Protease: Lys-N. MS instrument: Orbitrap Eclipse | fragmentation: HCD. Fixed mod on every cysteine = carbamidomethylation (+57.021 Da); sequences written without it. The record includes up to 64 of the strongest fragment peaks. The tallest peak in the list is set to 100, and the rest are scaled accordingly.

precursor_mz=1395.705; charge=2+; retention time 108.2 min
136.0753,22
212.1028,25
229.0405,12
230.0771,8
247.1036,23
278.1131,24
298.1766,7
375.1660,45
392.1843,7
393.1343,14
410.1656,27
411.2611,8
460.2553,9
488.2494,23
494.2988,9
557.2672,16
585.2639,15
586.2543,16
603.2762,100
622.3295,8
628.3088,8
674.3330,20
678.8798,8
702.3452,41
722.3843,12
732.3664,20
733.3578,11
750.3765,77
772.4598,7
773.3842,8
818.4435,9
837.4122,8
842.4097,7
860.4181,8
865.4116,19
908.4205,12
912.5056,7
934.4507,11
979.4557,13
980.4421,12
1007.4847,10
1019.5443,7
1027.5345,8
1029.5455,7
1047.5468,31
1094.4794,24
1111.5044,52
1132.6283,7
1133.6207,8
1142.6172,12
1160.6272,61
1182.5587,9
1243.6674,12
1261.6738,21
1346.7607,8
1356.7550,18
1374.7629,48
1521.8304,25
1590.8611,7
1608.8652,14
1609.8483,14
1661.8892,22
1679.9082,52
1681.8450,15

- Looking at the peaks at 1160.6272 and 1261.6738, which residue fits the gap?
  The separation is 101.0466, consistent with threonine (T) at residue mass 101.0477.

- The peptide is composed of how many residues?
  Number of residues: 25.

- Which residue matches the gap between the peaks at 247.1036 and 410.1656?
  The gap comes to 163.0620. The residue that fits is tyrosine (Y), residue mass 163.0633.

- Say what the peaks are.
  247.1036 (y2+ +NN) | 410.1656 (y3+ +Y) | 1111.5044 (y9+) | 750.3765 (b7+) | 1047.5468 (b10+ +PSL) | 1160.6272 (b11+ +I) | 1261.6738 (b12+ +T) | 1374.7629 (b13+ +I) | 1521.8304 (b14+ +F) | 1608.8652 (b15+ +S) | 1679.9082 (b16+ +A) | 1027.5345 (b19++ +PNY) | 230.0771 (y2-NH3+) | 1094.4794 (y9-NH3+) | 732.3664 (b7-H2O+) | 733.3578 (b7-NH3+) | 1029.5455 (b10-H2O+) | 1142.6172 (b11-H2O+) | 1243.6674 (b12-H2O+) | 622.3295 (b12-H2O++) | 1356.7550 (b13-H2O+) | 678.8798 (b13-H2O++) | 1590.8611 (b15-H2O+) | 1661.8892 (b16-H2O+) | 722.3843 (a7+) | 1132.6283 (a11+) | 1346.7607 (a13+) | 212.1028 (PN internal) | 278.1131 (NY internal) | 298.1766 (PSL internal) | 375.1660 (PNY internal) | 392.1843 (YLD internal) | 411.2611 (PSLI internal) | 488.2494 (PNYL internal) | 603.2762 (PNYLD internal) | 702.3452 (PNYLDV internal) | 136.0753 (imm. Y)

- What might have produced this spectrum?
  KSQTTGFPSLITIFSAPNYLDVYNN
ID confidence: 99%
Also possible: -

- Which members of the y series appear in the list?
  y2, y3 and y9.

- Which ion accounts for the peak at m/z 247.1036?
  m/z 247.1036 represents y2+, namely the last 2 residues (NN), charge 1+.